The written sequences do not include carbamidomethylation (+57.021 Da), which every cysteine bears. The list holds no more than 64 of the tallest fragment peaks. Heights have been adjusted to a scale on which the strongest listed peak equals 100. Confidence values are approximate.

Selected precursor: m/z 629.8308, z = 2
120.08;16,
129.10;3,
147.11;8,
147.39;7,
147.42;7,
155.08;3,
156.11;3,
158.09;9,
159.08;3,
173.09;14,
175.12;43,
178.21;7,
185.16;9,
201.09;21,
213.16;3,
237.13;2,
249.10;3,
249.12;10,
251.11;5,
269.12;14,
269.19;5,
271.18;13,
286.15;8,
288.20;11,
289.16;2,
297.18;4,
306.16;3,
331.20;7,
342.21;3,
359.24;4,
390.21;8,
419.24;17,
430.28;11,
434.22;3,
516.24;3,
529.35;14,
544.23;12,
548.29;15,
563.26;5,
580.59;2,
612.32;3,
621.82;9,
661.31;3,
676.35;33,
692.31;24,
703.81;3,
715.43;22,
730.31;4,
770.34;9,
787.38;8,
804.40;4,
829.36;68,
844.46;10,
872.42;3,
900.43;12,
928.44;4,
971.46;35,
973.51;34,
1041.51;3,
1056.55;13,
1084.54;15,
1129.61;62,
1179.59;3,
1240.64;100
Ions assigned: 158.09 (y1-NH3), 175.12 (y1), 269.12 (b2-NH3), 271.18 (y2-NH3), 286.15 (b2), 288.20 (y2), 342.21 (y3-NH3), 359.24 (y3), 430.28 (y4), 529.35 (y5), 544.23 (b4), 715.43 (y6), 730.31 (b5), 844.46 (y7), 971.46 (b8), 973.51 (y8), 1056.55 (a9), 1084.54 (b9), 1129.61 (y9)
Sequences that fit:
#1 EREEWVAAIR	99%
Calculated mass: 1257.6466 Da
Bond coverage: 9 of 9
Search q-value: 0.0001

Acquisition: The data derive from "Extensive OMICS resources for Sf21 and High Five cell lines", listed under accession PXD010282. Species listed for the study: Spodoptera frugiperda and Trichoplusia ni. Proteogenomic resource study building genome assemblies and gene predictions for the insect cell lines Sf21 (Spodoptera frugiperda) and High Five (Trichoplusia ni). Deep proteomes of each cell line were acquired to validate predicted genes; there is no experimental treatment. The sample: strain: High Five; material: cells; extract: tryptic peptides, high pH reversed-phase prefractionated; method: MaxQuant Andromeda peak list, HCD FTMS. Proteins were digested with trypsin. Fragments with a clear isotope pattern were recalculated as singly charged ions.